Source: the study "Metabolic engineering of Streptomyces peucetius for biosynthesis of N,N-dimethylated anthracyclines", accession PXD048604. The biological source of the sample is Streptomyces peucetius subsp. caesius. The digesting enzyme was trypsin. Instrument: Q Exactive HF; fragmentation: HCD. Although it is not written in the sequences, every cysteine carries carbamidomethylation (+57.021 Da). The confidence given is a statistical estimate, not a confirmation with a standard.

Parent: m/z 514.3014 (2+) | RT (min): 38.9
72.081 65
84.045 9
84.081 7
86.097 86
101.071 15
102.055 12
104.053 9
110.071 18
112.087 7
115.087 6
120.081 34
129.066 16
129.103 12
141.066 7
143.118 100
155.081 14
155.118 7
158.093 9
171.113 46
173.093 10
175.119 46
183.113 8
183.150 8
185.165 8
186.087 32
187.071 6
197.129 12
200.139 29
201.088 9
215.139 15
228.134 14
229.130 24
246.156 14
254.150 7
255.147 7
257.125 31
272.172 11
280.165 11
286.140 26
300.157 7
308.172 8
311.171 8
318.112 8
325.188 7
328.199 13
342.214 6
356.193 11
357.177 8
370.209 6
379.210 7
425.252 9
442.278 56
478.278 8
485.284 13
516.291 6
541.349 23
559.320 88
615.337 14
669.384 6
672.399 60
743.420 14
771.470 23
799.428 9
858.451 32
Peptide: GAGAVLPSLSR
Confidence in the match: high, 99%
Formula: C44H78N14O14
Calculated monoisotopic mass: 1026.5822 Da
Precursor mass error: +5.9 ppm
Share of listed intensity explained: 44%
Backbone bonds with an ion: 6 of 10
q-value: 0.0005
Order taken from the database: G1-A2, P7-S10
Fragment annotation: {"y5": 559.320, "immonium L/I": 86.097, "immonium V": 72.081, "y6": 672.399, "y1": 175.119, "b3": 186.087, "b4": 257.125, "a4": 229.130, "y7": 771.470, "b2": 129.066, "a2": 101.071, "int(GAV)": 228.134, "a5": 328.199, "b5": 356.193, "y5 2+": 280.165, "a3": 158.093, "immonium R-NH3": 112.087}
Further peaks fit a co-eluting peptide: AVDAMVPIGR (2+, m/z 514.78): b2 171.113, b3 286.140, b4 357.177, y4 442.278, y5 541.349, y7 743.420, y8 858.451